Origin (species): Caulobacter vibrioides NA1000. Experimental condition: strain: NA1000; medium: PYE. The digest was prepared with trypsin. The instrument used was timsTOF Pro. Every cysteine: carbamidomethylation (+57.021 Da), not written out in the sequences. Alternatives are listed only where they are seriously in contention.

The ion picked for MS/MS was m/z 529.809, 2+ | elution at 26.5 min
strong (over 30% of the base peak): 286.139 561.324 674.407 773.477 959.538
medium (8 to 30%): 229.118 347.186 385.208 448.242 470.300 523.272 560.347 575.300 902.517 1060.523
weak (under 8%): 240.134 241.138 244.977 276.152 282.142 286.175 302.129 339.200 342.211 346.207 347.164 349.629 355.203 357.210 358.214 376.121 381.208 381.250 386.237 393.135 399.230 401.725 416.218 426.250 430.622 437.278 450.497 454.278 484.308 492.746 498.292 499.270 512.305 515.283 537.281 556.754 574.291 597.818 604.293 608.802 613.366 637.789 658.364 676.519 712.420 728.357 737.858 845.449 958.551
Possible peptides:
- VGEVIITAQ(deam)K (confidence 99%)
Modified residues: deamidation on Q9
Chemical formula: C47H83N11O16
Share of listed intensity explained: 64%
Cleavages seen: 8 of 9
Fragment assignments: y2 276.152; y3 347.186; y4 448.242; y5 561.324; y6 674.407; y7 773.477; y8 902.517; y9 959.538; b3 286.139; b4 385.208; b5 498.292; b7 712.420; a4 357.210; internal EV 229.118; internal ITA 286.175